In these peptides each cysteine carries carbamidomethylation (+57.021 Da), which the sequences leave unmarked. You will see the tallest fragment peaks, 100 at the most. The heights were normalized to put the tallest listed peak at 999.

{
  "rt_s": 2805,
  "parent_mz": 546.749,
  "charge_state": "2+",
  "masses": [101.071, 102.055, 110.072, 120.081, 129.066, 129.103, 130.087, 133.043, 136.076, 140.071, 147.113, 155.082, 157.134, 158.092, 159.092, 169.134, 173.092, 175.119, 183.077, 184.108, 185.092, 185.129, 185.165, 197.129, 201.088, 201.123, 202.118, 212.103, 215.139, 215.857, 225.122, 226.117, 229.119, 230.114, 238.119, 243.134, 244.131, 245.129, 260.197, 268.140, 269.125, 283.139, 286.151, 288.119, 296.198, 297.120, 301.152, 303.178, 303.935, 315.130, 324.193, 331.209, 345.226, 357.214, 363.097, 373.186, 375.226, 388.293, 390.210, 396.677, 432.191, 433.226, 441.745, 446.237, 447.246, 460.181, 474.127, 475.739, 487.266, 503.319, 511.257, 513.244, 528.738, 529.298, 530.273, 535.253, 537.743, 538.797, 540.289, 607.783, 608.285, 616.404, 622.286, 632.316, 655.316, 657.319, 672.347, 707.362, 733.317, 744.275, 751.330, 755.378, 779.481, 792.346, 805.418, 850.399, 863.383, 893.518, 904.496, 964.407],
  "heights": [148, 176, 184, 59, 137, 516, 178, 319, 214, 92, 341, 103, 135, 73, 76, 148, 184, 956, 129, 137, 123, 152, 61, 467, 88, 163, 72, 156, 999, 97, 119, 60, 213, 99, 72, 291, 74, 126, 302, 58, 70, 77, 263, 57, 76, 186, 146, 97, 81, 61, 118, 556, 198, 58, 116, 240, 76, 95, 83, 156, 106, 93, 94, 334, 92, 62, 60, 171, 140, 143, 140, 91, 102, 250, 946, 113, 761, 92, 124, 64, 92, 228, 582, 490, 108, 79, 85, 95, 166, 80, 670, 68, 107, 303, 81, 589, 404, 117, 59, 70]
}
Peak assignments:
- y1+ +R, 175.12
- y3+ +GV, 331.21
- y4+ +D, 446.24
- y5+ +W, 632.32
- y6+ +C, 792.35
- y6++, 396.68
- y7+ +A, 863.38
- y7++, 432.19
- b2+ +QT, 230.11
- b3+ +A, 301.15
- y1-NH3+, 158.09
- b2-H2O+, 212.10
- b3-H2O+, 283.14
- b6-H2O+, 744.28
- a1+, 101.07
- a2+, 202.12
- precursor-H2O++, 537.74
- imm C(cam), 133.04
- imm W, 159.09
Assignment: QTACWDGVR 99%
Mods: only the fixed ones | Elemental formula: C45H69N15O15S | Matched intensity: 27% | Bond coverage: 6 of 8 | Source protein: Thymocyte nuclear protein 1 (Thyn1, Q91YJ3) | Organism: Mus musculus | Precursor neutral mass: 1091.483 Da | Residues whose order the peaks leave open: Q1-T2, G7-V8
Likely interfering peptide: EANYIDKIK (2+), giving y1+ 147.11, b2+ 201.09, y2+ 260.20, b3+ 315.13, y3+ 388.29, y4+ 503.32, y5+ 616.40

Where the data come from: Species of origin: Mus musculus. Sample conditions: genotype: wild type; health: healthy. The digesting enzyme was trypsin. Instrument: Q Exactive HF-X, HCD.